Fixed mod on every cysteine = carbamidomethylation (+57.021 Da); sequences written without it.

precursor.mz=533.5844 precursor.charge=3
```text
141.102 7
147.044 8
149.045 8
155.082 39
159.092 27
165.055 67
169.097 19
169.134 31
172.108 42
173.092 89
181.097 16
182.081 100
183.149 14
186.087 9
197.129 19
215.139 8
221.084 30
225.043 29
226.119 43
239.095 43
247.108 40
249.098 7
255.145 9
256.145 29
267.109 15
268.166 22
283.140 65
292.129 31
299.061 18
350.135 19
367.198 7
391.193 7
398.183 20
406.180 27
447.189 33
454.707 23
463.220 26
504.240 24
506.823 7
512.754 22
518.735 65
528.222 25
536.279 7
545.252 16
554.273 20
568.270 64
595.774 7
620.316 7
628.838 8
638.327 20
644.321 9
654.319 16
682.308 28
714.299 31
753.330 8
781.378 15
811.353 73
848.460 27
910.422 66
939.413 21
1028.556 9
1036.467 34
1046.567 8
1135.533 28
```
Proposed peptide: VPWNFHEPQPGQY
Confidence: almost certain
Could also be: none
Modifications: none | Calculated monoisotopic mass: 1597.7314 Da | Precursor error: -0.0 ppm | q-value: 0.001 | Observed mass: 1597.731 Da | Order taken from the database: V1-P2, W3-F5, P10-Q12
Peak identities:
182.081,y1
197.129,b2
644.321,b5
781.378,b6
391.193,b6^2+
910.422,b7
504.240,b8^2+
1135.533,b9
568.270,b9^2+
292.129,y2-H2O
350.135,y3-NH3
447.189,y4-NH3
169.134,a2
283.140,internal QPG
398.183,internal PWN
528.222,internal NFHE
545.252,internal PWNF
682.308,internal PWNFH
811.353,internal PWNFHE
159.092,imm W

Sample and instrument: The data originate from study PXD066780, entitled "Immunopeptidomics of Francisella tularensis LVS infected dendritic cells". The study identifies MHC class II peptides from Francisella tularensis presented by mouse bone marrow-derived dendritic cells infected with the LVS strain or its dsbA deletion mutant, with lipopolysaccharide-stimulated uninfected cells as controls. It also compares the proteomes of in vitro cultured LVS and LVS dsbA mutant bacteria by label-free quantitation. Protease treatment was omitted before the peptides were measured. What were the spectra measured on? Q Exactive.